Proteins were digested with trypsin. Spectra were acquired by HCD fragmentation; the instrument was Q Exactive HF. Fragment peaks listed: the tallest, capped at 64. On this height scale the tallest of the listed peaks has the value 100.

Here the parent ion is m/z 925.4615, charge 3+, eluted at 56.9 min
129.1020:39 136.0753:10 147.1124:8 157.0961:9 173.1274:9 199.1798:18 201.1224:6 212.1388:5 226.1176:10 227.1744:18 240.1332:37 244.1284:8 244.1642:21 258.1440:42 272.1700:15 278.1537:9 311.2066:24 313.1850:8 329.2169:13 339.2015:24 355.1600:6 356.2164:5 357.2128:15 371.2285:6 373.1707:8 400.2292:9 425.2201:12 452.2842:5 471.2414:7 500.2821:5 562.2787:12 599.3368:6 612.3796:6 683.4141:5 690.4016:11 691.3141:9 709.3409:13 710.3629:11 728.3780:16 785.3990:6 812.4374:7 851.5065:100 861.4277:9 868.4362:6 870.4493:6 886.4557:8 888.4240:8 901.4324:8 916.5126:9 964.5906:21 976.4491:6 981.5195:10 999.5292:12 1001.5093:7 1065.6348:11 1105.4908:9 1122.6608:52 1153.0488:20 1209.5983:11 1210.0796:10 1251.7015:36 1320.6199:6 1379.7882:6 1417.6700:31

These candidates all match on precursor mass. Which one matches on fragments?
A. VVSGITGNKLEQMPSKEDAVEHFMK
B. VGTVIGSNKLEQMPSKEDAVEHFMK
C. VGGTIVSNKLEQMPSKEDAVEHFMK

Chosen: B (VGTVIGSNKLEQMPSKEDAVEHFMK). Totals of matched b and y ions: 11 for A, 16 for B and 12 for C.

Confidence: secure, 99%
What each peak is: 129.1020 = a2; 147.1124 = y1; 157.0961 = b2; 240.1332 = b3-H2O; 258.1440 = b3; 278.1537 = y2; 313.1850 = internal-PSK; 329.2169 = a4; 339.2015 = b4-H2O; 355.1600 = internal-KED-H2O; 357.2128 = b4; 371.2285 = internal-KLE; 373.1707 = internal-KED; 425.2201 = y3; 452.2842 = b5-H2O; 562.2787 = y4; 691.3141 = y5; 709.3409 = y12^2; 861.4277 = y7; 976.4491 = y8; 1105.4908 = y9; 1153.0488 = y20^2; 1209.5983 = y21^2; 1320.6199 = y11; 1417.6700 = y12